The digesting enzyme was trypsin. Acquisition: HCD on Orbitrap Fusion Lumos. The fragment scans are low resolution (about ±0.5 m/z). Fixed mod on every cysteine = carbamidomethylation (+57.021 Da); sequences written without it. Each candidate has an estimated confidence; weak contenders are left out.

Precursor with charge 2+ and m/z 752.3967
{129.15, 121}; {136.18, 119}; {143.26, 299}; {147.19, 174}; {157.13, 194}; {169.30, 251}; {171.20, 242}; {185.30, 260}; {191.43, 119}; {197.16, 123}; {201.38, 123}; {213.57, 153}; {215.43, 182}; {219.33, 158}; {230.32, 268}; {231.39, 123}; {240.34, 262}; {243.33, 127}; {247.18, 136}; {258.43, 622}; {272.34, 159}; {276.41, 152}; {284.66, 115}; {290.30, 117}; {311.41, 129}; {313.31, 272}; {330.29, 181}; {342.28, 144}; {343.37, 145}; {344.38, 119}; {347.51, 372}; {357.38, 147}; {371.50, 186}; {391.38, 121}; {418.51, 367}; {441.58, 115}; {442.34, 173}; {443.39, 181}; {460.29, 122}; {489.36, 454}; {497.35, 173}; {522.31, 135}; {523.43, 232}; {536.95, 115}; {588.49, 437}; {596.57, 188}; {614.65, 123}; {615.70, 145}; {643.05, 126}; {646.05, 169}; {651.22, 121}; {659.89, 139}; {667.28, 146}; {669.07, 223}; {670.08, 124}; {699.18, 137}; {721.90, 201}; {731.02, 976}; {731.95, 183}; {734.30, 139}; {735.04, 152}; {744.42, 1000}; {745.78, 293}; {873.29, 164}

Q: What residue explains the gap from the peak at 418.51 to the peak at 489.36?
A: The gap is 70.85, which matches alanine (A), residue mass 71.04.

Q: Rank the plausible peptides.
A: GLSMAK[+43.0058]EGVVAAAEK, 0.90

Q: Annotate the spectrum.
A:
y1-H2O 129.15
a2 143.26
y1 147.19
b2 171.20
a3 230.32
b3-H2O 240.34
b3 258.43
y2 276.41
y3-NH3 330.29
y3 347.51
y4 418.51
b5-H2O 442.34
b5 460.29
y5 489.36
y6 588.49
y8 744.42

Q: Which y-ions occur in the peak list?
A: y1, y2, y3, y4, y5, y6 and y8.

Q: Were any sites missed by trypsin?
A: No.